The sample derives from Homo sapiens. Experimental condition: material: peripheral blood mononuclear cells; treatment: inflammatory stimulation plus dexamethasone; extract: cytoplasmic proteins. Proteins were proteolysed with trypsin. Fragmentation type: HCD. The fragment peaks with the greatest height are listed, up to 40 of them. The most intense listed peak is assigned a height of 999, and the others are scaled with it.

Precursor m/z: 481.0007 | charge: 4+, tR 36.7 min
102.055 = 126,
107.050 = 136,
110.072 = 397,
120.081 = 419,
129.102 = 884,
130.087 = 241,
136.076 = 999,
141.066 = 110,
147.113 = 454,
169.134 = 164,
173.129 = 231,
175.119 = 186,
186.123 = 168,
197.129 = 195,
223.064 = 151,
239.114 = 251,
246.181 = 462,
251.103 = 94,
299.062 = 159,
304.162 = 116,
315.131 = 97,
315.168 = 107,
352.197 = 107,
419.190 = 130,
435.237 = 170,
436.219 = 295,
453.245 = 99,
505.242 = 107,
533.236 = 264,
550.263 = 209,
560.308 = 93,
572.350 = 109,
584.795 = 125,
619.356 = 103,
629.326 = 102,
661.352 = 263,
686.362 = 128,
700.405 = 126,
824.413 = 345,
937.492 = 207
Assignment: KGSYNPVTHIYTAQDVK (prob. 0.99)
Molecular formula: C86H133N23O27
Precursor error: -0.2 ppm
Share of listed intensity explained: 74%
Measured neutral mass: 1919.974 Da
Labelled peaks:
110.072	imm(H)
129.102	y1-H2O
130.087	y1-NH3
136.076	imm(Y)
147.113	y1
169.134	internal PV-CO
186.123	b2
197.129	internal PV
239.114	internal TH
246.181	y2
251.103	internal SY
315.131	internal AQD
352.197	internal THI
419.190	b4-NH3
435.237	internal PVTH
436.219	b4
533.236	b5-NH3
550.263	b5
560.308	y5
629.326	y11-NH3 2+
661.352	y6
686.362	y12 2+
824.413	y7
937.492	y8